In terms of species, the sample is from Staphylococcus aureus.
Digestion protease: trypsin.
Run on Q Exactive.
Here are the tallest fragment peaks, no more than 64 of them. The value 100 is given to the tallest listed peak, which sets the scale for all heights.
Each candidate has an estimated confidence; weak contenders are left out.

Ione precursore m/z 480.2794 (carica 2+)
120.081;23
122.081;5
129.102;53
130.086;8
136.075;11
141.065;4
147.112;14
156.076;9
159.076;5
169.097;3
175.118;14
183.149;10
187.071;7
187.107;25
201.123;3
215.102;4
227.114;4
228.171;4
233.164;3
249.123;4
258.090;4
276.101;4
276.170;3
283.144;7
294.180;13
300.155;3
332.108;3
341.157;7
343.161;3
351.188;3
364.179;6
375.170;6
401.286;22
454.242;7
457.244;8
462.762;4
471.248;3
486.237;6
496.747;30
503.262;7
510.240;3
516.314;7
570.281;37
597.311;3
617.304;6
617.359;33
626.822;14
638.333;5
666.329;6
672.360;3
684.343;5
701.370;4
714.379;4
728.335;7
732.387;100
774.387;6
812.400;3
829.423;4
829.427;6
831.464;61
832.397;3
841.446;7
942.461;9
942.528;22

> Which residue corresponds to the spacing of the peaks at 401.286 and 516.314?
The gap comes to 115.028. The residue that fits is aspartate (D), residue mass 115.027.

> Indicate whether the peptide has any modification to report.
No, there is none to report.

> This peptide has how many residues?
Length: 8 residues.

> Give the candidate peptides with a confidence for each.
KVDTDILR (0.99)

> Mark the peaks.
y1: 175.118
b2: 228.171
int DTD: 332.108
y3: 401.286
y4: 516.314
y5: 617.359
b6: 672.360
y6-18: 714.379
y6: 732.387
y7: 831.464

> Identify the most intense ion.
At m/z 732.387 the ion is y6, which denotes the last 6 residues (DTDILR), charge 1+.

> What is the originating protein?
Lipid II isoglutaminyl synthase (glutamine-hydrolyzing) subunit MurT (murT, A0A5S9I4L3), residues 34 to 41; the same sequence is also encoded elsewhere (other genes: 4).

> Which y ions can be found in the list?
y1, y3, y4, y5, y6 and y7.